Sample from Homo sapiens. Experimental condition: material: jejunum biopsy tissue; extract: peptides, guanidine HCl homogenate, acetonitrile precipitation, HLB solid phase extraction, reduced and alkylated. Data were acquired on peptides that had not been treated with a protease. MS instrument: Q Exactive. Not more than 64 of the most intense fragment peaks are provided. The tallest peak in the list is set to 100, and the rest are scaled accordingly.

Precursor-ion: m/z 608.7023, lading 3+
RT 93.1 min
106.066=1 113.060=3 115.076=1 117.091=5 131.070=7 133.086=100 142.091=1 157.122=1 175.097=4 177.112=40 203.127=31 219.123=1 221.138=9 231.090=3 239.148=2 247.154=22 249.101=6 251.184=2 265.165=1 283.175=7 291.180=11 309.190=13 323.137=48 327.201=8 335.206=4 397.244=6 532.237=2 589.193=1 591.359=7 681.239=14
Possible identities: none found
Observed mass: 1823.085 Da